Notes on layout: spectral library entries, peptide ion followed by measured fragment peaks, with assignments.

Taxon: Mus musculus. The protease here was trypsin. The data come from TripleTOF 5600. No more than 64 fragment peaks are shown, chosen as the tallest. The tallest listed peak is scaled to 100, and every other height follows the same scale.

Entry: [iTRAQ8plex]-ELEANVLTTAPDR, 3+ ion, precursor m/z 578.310
110.070 14
129.101 13
136.077 28
141.094 22
141.104 20
143.102 27
145.098 16
145.110 14
147.109 25
153.109 25
157.090 13
158.081 27
158.093 21 y1-NH3
160.087 100
162.095 34
171.058 15
175.118 68 y1
185.093 20 y3-H2O 2+
200.156 14
201.181 44
203.188 24
213.089 15
219.195 16
233.126 17
305.210 22 cleaved tag
317.197 23
322.232 19
362.236 21
370.174 35 y3-NH3
387.207 18 y7 2+
406.257 13 a1
418.299 21
420.234 45
434.238 13
434.253 54 b1
451.318 28
471.239 16
472.245 18
497.292 23
518.335 15
525.297 28
547.330 35 b2
559.283 32 y5
624.318 22
636.392 18
638.378 15
648.398 15
650.343 21 y12 2+
660.308 16
660.336 39 y6
662.377 19
676.338 23
676.374 73 b3
677.399 16
707.398 13
747.414 41 b4
765.361 16
773.418 31 y7
805.377 15
808.376 15
833.465 17 a5
861.453 50 b5
861.485 16
960.522 24 b6
Reliability: 0.90

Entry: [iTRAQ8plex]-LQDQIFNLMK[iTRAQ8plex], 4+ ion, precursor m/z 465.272
103.054 13
104.054 19 imm. M
130.090 13
133.060 14
141.096 27
143.104 24
143.117 13
145.106 35
147.109 16
160.088 31
163.109 16
166.105 18
181.065 11
188.149 11
201.183 67
203.184 33
205.187 17
215.126 24
217.095 19
217.139 11
219.177 78
219.192 49
226.084 13
233.169 13
244.096 38
245.095 21
262.122 28
304.216 12
304.238 11
305.203 17
305.213 19 cleaved tag
305.220 22
313.190 12
317.182 11
329.231 14
354.142 14
355.133 14
357.175 17 DQI internal
362.238 14
376.250 14
390.300 17 a1
406.264 11
417.295 13
418.296 100 b1
435.322 11
450.314 11
451.318 80 y1
451.339 30
498.256 14
519.328 11
546.365 39
552.359 14
564.355 13
582.355 25 y2
632.432 13
644.359 13 b3-NH3
661.371 21
661.392 32 b3
678.406 21 y3-NH3
789.428 59 b4
789.469 24
885.498 16 b5-NH3
902.522 43 b5
1163.633 15 b7
Reliability: 0.99

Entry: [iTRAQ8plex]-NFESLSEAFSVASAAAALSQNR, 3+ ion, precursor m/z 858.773
159.115 11
175.120 21 y1
199.074 17
212.106 12
217.084 13 ES internal
230.113 16 ASA internal
235.114 12
270.151 15
272.137 19 y2-NH3
288.135 20
289.167 13 y2
354.182 12
417.230 12
419.252 38 b1
433.263 18
470.221 15
504.252 59 y4
538.323 19 a2
566.323 34 b2
591.792 13
617.333 34 y5
617.356 14
667.375 14 a3
688.373 53 y6
695.367 55 b3
749.376 11
759.410 66 y7
759.442 18
764.396 36 b4-H2O
775.421 14
782.391 53 b4
782.430 13
830.425 20
830.450 79 y8
830.484 16
877.461 20 b5-H2O
895.481 69 b5
895.506 14
901.458 17
901.490 45 y9
964.482 33
964.511 26 b6-H2O
964.516 25
970.511 15 y10-H2O
982.516 24 b6
988.514 84 y10
988.541 30
1059.550 69 y11
1059.573 29
1093.524 13
1093.544 29 b7-H2O
1093.561 12
1093.576 15
1111.557 84 b7
1158.607 14 y12
1182.577 35
1182.610 100 b8
1245.641 21 y13
1319.647 12
1329.669 30 b9
1398.643 16
1398.672 36 b10-H2O
1398.702 12
1398.710 15
Reliability: 0.99

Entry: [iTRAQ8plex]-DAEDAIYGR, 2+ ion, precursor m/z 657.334
112.085 4
136.076 11 imm. Y
141.094 4
147.109 6
155.083 5
158.081 15
158.092 7 y1-NH3
159.106 7
160.089 100
161.114 6
162.094 31
166.104 9
175.117 7 y1
175.126 5
189.113 5
201.183 10
203.130 4
215.115 5 y2-NH3
219.193 9
221.196 5
305.216 4 cleaved tag
313.178 9
317.159 5
318.181 4
323.226 5
325.211 6
335.184 6
361.182 4
378.180 6 y3-NH3
395.195 5
420.228 10
420.247 5 b1
434.254 10
457.207 4
491.286 6 b2
579.324 24 y5
611.325 4
620.322 4 b3
633.347 4
634.273 6
687.365 4
694.357 5 y6
734.334 4
735.330 10
735.355 8 b4
747.365 4
761.339 6
773.358 5
774.363 5
777.398 5
806.388 13 b5
827.423 4
894.425 19 y8
919.472 6 b6
979.460 5
1009.441 13
1009.469 19
1095.503 7
1113.633 5
1153.562 4
1167.570 5
1169.547 6
1173.568 5
1314.661 11
Reliability: 0.99

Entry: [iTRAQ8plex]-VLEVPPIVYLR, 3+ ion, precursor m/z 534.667
126.055 6
136.077 6 imm. Y
141.091 5
141.102 6
143.101 6
145.103 8
147.108 9
158.094 6 y1-NH3
175.118 19 y1
183.149 32 PI-CO internal
185.167 3
195.111 3 PP internal
201.185 9
211.144 26 PI internal
219.191 3
235.145 4 VY-CO internal
243.135 4 LE internal
249.157 4
263.136 7 VY internal
271.178 12 y2-NH3
277.162 4
288.207 4 y2
305.211 14 cleaved tag
308.197 10 PPI internal
310.215 15
376.223 4 IVY internal
376.284 16 a1
379.269 6
403.280 6
403.303 3
404.278 100 b1
407.263 11 VPPI internal
434.237 7 y3-NH3
445.280 4
451.268 12 y3
473.267 6
473.281 6
489.367 6 a2
517.326 4
517.365 48 b2
518.355 4
550.329 50 y4
551.349 4
570.326 6 PPIVY internal
616.398 3
618.398 11
618.420 10 a3
645.400 6
646.406 100 b3
655.419 4
663.420 25 y5
664.403 3
683.420 3
717.466 4
743.451 6 y6-NH3
745.473 20 b4
760.469 100 y6
760.476 9
760.490 15
761.446 4
797.492 3
840.487 7 y7-NH3
840.520 4
857.526 94 y7
Reliability: 0.99